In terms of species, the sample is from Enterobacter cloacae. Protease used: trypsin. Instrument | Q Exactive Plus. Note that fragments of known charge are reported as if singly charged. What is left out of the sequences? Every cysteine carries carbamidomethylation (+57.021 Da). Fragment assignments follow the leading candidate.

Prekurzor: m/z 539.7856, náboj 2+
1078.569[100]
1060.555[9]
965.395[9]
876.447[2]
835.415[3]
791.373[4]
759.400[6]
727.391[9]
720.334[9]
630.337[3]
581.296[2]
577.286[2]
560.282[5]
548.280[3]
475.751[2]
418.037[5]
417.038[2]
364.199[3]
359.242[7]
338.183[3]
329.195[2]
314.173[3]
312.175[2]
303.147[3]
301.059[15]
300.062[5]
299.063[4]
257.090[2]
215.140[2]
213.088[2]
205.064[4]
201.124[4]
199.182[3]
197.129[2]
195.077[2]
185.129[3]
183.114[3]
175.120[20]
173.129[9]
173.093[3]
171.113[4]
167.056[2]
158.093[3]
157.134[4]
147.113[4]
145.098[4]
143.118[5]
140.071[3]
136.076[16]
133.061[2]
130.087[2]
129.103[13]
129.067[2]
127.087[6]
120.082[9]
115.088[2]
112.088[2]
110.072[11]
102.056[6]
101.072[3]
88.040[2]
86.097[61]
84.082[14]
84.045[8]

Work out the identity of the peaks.
y1 175.120; y3 359.242; y7 759.400; b4 548.280; b6 720.334; b7 791.373; y1-NH3 158.093; b2-NH3 303.147; precursor 1078.569; imm L/I 86.097; imm D 88.040; imm R-NH3 112.088; imm Y 136.076

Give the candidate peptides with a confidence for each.
#1 YRLDGDALR - 0.99

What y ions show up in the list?
y1, y3 and y7.